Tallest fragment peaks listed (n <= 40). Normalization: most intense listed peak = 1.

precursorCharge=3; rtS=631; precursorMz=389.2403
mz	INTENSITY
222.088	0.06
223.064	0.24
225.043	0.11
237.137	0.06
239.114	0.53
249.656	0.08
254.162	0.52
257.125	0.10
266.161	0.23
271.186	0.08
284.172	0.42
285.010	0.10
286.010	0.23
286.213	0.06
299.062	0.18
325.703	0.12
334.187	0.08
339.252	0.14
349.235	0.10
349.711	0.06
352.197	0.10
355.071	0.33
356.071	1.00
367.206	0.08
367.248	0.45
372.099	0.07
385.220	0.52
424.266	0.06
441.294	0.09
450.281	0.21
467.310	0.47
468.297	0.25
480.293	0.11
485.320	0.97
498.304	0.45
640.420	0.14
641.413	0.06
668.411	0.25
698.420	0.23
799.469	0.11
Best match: RPITK[+72.0211]ITHK (confidence 0.75)
Peak identities:
  237.137 b2-NH3
  239.114 int(TH)
  249.656 y4++
  254.162 b2
  266.161 y2-H2O
  284.172 y2
  325.703 b5-H2O++
  334.187 int(ITH-H2O)
  339.252 a3
  349.235 b3-H2O
  349.711 y5++
  352.197 int(ITH)
  367.206 y3-H2O
  367.248 b3
  385.220 y3
  450.281 b4-H2O
  468.297 b4
  480.293 y4-H2O
  498.304 y4
  640.420 a5
  668.411 b5
  698.420 y5
  799.469 y6

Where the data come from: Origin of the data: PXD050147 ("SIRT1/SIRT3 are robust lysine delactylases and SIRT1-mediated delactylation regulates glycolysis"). Sample source (organism): Homo sapiens. Recorded for this sample: strain: HepG2; material: cells; health: hepatoblastoma; genotype: SIRT1 knockout; extract: lysine lactylation peptide enrichment (pan anti-Kla). Cleavage enzyme: trypsin. MS2 spectra: HCD, acquired on Q Exactive HF.